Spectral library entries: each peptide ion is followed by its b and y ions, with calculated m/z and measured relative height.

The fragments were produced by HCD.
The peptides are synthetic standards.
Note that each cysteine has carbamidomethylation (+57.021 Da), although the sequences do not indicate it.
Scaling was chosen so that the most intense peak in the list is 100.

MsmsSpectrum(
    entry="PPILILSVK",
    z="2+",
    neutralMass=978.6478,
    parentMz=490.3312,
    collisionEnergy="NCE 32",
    x=[147.113,195.113,246.181,308.197,333.213,421.281,441.805,446.297,534.365,559.381,647.449,672.465,734.481,785.549,833.549,882.602],
    height=[38.0,6.0,9.0,11.0,12.0,15.0,100.0,13.0,18.0,18.0,13.0,63.0,19.0,30.0,2.0,76.0],
    label=["y1","b2","y2","b3","y3","b4","y8++","y4","b5","y5","b6","y6","b7","y7","b8","y8"]
)

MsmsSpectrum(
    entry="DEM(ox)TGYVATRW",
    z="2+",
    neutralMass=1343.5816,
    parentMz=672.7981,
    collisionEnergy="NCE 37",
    x=[205.097,245.077,361.198,392.112,462.246,493.160,533.283,550.181,632.352,795.415,852.436,953.484,1100.519],
    height=[6.0,48.0,17.0,31.0,29.0,2.0,100.0,3.0,88.0,46.0,98.0,72.0,3.0],
    label=["y1","b2","y2","b3","y3","b4","y4","b5","y5","y6","y7","y8","y9"]
)

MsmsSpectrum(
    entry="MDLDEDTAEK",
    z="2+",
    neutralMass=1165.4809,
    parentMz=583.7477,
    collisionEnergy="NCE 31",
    x=[147.113,247.075,276.155,347.193,360.159,448.240,460.714,475.186,563.267,692.310,807.337,920.421,1035.448],
    height=[9.0,90.0,10.0,17.0,7.0,25.0,2.0,4.0,22.0,42.0,100.0,90.0,93.0],
    label=["y1","b2","y2","y3","b3","y4","y8++","b4","y5","y6","y7","y8","y9"]
)

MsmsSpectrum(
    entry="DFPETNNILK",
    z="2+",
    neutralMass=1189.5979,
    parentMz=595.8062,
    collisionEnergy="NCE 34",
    x=[147.113,260.197,263.103,373.281,464.759,487.324,601.367,702.414,831.457,928.510],
    height=[24.0,17.0,9.0,2.0,100.0,4.0,8.0,59.0,49.0,64.0],
    label=["y1","y2","b2","y3","y8++","y4","y5","y6","y7","y8"]
)

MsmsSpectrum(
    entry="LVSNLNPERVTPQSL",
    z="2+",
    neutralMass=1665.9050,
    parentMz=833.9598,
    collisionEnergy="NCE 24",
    x=[213.160,219.134,300.192,347.193,414.235,444.245,527.319,545.293,561.817,612.341,641.362,644.361,660.867,724.896,727.884,768.412,800.462,1023.558,1026.558,1122.627,1140.601,1223.674,1253.685,1367.728,1448.786,1454.760],
    height=[9.0,5.0,3.0,2.0,7.0,100.0,11.0,13.0,1.0,6.0,12.0,1.0,2.0,8.0,4.0,8.0,2.0,3.0,37.0,10.0,21.0,61.0,4.0,2.0,2.0,7.0],
    label=["b2","y2","b3","y3","b4","y4","b5","y5","b10++","b11++","b6","y6","b12++","b13++","y13++","b14++","y7","b9","y9","b10","y10","b11","y11","y12","b13","y13"]
)

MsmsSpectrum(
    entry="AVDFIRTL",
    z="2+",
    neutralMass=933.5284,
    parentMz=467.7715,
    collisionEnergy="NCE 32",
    x=[132.102,171.113,233.150,286.140,389.251,502.335,649.403,764.430,863.499],
    height=[1.0,18.0,1.0,8.0,8.0,16.0,34.0,100.0,3.0],
    label=["y1","b2","y2","b3","y3","y4","y5","y6","y7"]
)

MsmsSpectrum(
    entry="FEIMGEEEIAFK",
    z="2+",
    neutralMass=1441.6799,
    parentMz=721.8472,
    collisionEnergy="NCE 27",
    x=[147.113,277.118,294.181,365.218,390.202,478.302,521.243,527.250,578.264,583.792,607.345,736.388,865.430,922.452,965.392,1053.492,1149.513,1166.576,1295.619],
    height=[4.0,100.0,6.0,11.0,38.0,5.0,3.0,4.0,1.0,7.0,4.0,9.0,7.0,73.0,2.0,63.0,1.0,41.0,3.0],
    label=["y1","b2","y2","y3","b3","y4","b4","y9++","b5","y10++","y5","y6","y7","y8","b8","y9","b10","y10","y11"]
)